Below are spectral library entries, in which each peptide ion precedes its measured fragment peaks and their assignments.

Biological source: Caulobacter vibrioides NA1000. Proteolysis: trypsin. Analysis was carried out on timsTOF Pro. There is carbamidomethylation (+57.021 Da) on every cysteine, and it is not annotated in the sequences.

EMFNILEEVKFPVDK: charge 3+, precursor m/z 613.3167
[1203.660,1.000] = y10 | [1577.851,0.895] = y13
[1430.785,0.592] = y12 | [1090.576,0.546] = y9
[602.333,0.510] = y10²⁺ | [1316.741,0.393] = y11
[458.261,0.364] = y4 | [233.093,0.256] = a2
[605.328,0.254] = y5 | [262.115,0.240]
[832.499,0.195] = y7 | [459.168,0.194]
[1072.563,0.182] = y9-H2O | [1413.755,0.158] = y12-NH3
[961.533,0.151] = y8 | [1559.819,0.148]
[733.424,0.128] = y6 | [504.193,0.121] = b4-H2O
[617.274,0.120] = b5-H2O | [1801.894,0.116]
[1326.727,0.105] | [372.175,0.105] = internal LEE
[1203.669,0.083] | [341.219,0.082] = internal NIL
[1213.649,0.080] | [1441.734,0.079]
[601.300,0.076] | [470.258,0.067] = internal NILE
[944.519,0.063] | [846.442,0.051] = y14-NH3²⁺
[587.323,0.051] = y5-H2O | [730.368,0.048]
[558.961,0.048] | [217.089,0.045]
[1395.729,0.044] | [1057.562,0.043]
[462.259,0.042] | [1767.820,0.041]
[443.267,0.040] | [713.324,0.040]
[589.272,0.039] | [795.913,0.037]
[263.103,0.036] | [243.130,0.035]
[588.305,0.035] = y5-NH3 | [262.138,0.034] = y2
[746.398,0.033] | [390.156,0.033]
[506.237,0.033] | [649.869,0.033] = y11-H2O²⁺
[486.257,0.031] = internal EEVK | [608.832,0.031]
[729.344,0.031] | [554.640,0.030]
[367.220,0.030] | [440.250,0.030] = y4-H2O
[330.160,0.029] | [476.202,0.029]
[728.360,0.029] | [689.123,0.028]
[505.182,0.028] | [845.444,0.028]
[521.286,0.028] | [526.626,0.027] = y13³⁺
Match confidence: almost certain

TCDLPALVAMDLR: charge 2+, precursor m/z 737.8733
[985.553,1.000] = y9 | [377.111,0.867] = b3
[490.198,0.339] = b4 | [605.307,0.294] = y5
[559.320,0.283] | [996.462,0.277]
[914.526,0.256] | [672.404,0.214]
[262.086,0.192] = b2 | [704.376,0.179] = y6
[1274.672,0.159] | [1173.620,0.152]
[888.496,0.145] = y8 | [462.209,0.142]
[785.486,0.133] | [461.234,0.131]
[534.272,0.126] = y4 | [1042.574,0.122]
[521.799,0.118] | [1455.755,0.114]
[288.201,0.105] = y2 | [561.269,0.101]
[575.286,0.099] | [540.283,0.087]
[286.101,0.086] | [587.318,0.083]
[543.258,0.083] | [284.163,0.082]
[1213.658,0.082] = y11 | [579.313,0.079]
[513.797,0.078] | [342.180,0.074]
[250.122,0.071] | [302.161,0.071]
[1043.598,0.069] | [560.313,0.069]
[391.146,0.067] | [463.204,0.066]
[752.366,0.066] | [450.238,0.066]
[361.157,0.061] | [389.151,0.061] = internal CDL
[706.385,0.059] | [359.102,0.058] = b3-H2O
[302.171,0.057] | [378.123,0.056]
[1032.609,0.056] | [1049.873,0.056]
[655.841,0.055] | [452.288,0.054] = internal PALVA
[629.319,0.054] | [751.386,0.053]
[1099.646,0.053] = y10 M+1 | [435.710,0.052]
[643.353,0.052] | [638.347,0.052]
[690.308,0.051] | [818.460,0.051]
[1098.641,0.051] = y10 | [491.216,0.050]
[493.772,0.050] | [771.371,0.050] = b7
[1142.615,0.049] | [316.147,0.048]
Match confidence: almost certain

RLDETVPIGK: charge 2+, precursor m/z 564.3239
[1127.639,1.000] = precursor | [714.379,0.428] = b6
[566.327,0.255] | [686.387,0.159] = a6
[924.516,0.157] = b8 | [414.272,0.114] = y4
[615.312,0.090] = b5 | [597.292,0.080] = b5-H2O
[896.519,0.064] = a8 | [587.308,0.062]
[698.328,0.050] | [385.218,0.045] = b3
[528.755,0.037] | [687.375,0.036]
[430.992,0.034] | [928.455,0.034]
[702.341,0.034] | [361.555,0.032]
[714.404,0.032] | [548.741,0.030]
[453.196,0.030] | [539.746,0.030]
[535.794,0.029] | [999.544,0.029]
[557.808,0.028] | [437.732,0.027]
[514.271,0.027] | [557.826,0.027]
[298.156,0.027] | [981.536,0.026] = b9
[740.389,0.025] | [315.198,0.025]
[316.611,0.025] | [515.259,0.025]
[464.724,0.024] | [800.424,0.023]
[671.357,0.022] | [410.193,0.022]
[533.740,0.021] | [488.203,0.021]
[854.511,0.021] | [368.186,0.020]
[492.200,0.020] | [918.426,0.020]
[572.273,0.020] | [585.333,0.020]
[638.310,0.020] | [642.364,0.020]
[660.334,0.020] | [904.480,0.020]
[542.811,0.020] | [583.301,0.020]
[661.299,0.020] | [826.438,0.020]
[918.498,0.020] | [783.388,0.019]
[553.299,0.019] | [625.342,0.018]
[668.379,0.018] | [730.396,0.018]
[486.256,0.018] | [999.574,0.018]
[357.690,0.017] = b6²⁺ | [465.756,0.017]
Match confidence: almost certain